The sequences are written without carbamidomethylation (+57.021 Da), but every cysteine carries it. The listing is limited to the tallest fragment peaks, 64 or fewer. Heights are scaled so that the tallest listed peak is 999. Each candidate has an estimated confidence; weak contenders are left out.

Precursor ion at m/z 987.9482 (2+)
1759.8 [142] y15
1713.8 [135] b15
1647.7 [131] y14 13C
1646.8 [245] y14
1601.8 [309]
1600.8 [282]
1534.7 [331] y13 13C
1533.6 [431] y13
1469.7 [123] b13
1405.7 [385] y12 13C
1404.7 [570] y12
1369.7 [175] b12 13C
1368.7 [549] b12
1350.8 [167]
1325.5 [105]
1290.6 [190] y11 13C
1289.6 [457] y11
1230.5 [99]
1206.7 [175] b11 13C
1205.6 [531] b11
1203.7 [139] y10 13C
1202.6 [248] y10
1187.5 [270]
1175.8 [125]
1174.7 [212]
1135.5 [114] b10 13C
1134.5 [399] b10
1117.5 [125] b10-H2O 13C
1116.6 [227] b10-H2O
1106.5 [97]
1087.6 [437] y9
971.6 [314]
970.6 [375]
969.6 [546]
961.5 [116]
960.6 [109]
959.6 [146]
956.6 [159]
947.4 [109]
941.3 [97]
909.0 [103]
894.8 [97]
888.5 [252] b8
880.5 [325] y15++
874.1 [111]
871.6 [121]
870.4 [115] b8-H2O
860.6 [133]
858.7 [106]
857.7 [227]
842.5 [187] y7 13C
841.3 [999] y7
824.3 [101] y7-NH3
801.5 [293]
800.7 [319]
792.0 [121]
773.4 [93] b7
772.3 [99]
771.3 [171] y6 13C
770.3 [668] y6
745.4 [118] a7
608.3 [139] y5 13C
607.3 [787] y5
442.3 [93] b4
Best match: SQLLEDSDVFAYTEDSR
Confidence in the match: confident, 99%
Modifications: none
Elemental formula: C84H127N21O34
Precursor error: -1.8 ppm
Cleavages seen: 12 of 16
From protein: Farnesyl pyrophosphate synthase (KP509_05G037300, A0A8T2UKZ0)
Precursor neutral mass: 1973.882 Da
Stretches of unproven order: S1-Q2, V9-F10, E14-D15, S16-R17

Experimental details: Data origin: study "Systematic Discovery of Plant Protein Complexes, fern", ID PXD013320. Sampled organism(s): Ceratopteris richardii. Sample details: run type: fraction series; material: frond extract; extract: native extract, size exclusion chromatography. Protease: trypsin. The peptides were measured on Orbitrap Fusion. Fragment m/z values are accurate only to about 0.5.